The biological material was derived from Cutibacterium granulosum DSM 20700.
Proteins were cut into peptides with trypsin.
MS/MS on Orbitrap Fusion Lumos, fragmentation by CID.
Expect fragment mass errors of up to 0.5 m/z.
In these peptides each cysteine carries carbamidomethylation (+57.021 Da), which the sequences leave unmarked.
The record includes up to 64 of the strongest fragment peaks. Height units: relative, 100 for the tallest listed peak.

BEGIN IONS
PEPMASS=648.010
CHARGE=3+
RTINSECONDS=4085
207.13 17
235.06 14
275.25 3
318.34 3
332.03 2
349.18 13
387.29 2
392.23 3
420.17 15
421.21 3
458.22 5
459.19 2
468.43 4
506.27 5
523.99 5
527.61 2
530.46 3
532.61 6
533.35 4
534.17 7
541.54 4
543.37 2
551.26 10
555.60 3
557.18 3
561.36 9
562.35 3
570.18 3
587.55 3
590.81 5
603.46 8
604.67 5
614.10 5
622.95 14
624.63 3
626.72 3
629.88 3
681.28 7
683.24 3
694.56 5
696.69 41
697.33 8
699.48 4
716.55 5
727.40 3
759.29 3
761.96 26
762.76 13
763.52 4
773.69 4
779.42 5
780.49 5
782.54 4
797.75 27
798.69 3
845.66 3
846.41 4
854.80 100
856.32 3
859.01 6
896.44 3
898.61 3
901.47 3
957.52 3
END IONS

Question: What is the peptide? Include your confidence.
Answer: AYNAMFADLVTLESLRK
ID confidence: 0.99

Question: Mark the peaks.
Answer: 207.13 a2 | 235.06 b2 | 349.18 b3 | 420.17 b4 | 421.21 b4 13C | 551.26 b5 | 587.55 y10++ | 622.95 y11++ | 696.69 y12++ | 761.96 y13++ | 797.75 y14++ | 854.80 y15++

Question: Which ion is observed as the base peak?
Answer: m/z 854.80: y15++, the last 15 residues (NAMFADLVTLESLRK), charge 2+.

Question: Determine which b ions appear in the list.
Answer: b2, b3, b4 and b5.

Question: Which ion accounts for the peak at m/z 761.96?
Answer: m/z 761.96 corresponds to y13++, i.e. the last 13 residues (MFADLVTLESLRK), charge 2+.